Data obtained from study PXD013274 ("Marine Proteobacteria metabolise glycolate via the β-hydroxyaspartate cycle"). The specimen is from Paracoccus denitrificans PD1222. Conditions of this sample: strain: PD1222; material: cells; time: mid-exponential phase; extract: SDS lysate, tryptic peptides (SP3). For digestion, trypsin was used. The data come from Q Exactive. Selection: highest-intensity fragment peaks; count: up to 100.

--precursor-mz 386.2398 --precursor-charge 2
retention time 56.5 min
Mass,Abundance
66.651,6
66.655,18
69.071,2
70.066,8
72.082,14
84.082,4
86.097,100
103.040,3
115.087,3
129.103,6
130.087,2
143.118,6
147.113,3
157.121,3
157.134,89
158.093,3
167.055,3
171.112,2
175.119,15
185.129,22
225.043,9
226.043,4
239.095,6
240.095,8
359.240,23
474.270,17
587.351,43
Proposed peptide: AILDALR - 85%
Modified residues: none
Monoisotopic mass: 770.4650 Da
Explained intensity: 74%
Backbone bonds with an ion: 4 of 6
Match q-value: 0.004
Residues whose order the peaks leave open: A1-I2, A5-L6
Ion assignments: imm L/I (86.097); a2 (157.134); y1-NH3 (158.093); y1 (175.119); b2 (185.129); y3 (359.240); y4 (474.270); y5 (587.351)